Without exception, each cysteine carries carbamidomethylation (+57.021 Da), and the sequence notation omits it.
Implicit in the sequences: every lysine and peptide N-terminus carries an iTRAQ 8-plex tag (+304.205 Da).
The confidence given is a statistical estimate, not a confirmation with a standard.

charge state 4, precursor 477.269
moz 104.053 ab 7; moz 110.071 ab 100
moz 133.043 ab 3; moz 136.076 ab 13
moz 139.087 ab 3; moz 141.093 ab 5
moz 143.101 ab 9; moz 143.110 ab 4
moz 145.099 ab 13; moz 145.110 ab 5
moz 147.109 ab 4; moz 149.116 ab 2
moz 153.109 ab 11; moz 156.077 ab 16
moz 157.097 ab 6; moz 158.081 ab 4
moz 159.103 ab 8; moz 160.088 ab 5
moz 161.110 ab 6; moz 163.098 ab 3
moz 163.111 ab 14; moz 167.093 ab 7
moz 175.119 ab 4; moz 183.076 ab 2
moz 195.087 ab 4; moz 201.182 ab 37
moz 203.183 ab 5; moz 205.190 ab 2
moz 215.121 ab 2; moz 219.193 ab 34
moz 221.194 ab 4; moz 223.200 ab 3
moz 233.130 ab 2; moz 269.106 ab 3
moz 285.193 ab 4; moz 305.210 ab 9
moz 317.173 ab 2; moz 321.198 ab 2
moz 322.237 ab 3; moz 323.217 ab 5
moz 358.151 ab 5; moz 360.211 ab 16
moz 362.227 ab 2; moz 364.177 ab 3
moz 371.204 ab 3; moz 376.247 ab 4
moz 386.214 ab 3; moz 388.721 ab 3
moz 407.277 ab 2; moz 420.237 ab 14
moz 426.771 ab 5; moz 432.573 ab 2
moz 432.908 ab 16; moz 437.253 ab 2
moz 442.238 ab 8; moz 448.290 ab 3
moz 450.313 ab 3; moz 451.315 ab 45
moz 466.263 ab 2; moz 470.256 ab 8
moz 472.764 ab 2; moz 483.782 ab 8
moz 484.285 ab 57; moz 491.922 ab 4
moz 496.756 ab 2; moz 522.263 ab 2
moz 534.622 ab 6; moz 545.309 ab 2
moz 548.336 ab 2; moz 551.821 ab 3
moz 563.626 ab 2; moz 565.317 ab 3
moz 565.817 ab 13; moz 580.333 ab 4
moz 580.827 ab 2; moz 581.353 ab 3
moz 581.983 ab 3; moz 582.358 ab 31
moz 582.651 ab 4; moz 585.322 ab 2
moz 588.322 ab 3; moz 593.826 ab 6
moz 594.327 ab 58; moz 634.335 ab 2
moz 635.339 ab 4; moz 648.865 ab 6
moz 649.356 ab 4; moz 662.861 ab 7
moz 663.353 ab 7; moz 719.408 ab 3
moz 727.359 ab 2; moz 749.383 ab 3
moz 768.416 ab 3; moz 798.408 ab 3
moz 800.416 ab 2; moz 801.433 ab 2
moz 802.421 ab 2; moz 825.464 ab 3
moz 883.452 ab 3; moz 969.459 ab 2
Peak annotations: 451.315 [y1 +K], 582.358 [y2 +M], 719.408 [y3 +H], 360.211 [y3 2+], 388.721 [y4 2+ +G], 470.256 [y5 2+ +Y], 420.237 [b1 +D], 426.771 [b2 2+ +K], 484.285 [b3 2+ +D], 565.817 [b4 2+ +Y], 594.327 [b5 2+ +G], 662.861 [b6 2+ +H], 442.238 [b6 3+], 585.322 [b5-H2O 2+], 472.764 [prec-H2O 4+], 167.093 [int GH-CO], 195.087 [int GH], 269.106 [int HM], 358.151 [int YGH], 548.336 [int KD], 768.416 [int KDYG], 104.053 [immonium M], 110.071 [immonium H], 136.076 [immonium Y], 305.210 [whole tag]
Peptide call: DKDYGHMK - 0.99
Monoisotopic mass: 1905.0546 Da; Bonds covered: 7 of 7; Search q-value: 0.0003; Protein: Protein phosphatase inhibitor 2 (C7M84_001473, A0A3R7ML93); Location: 46-53; Taxon: Penaeus vannamei

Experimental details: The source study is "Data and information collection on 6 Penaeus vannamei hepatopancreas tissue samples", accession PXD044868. The sample was obtained from Penaeus vannamei. Proteins were cut into peptides with trypsin. Acquisition was done on Q Exactive HF.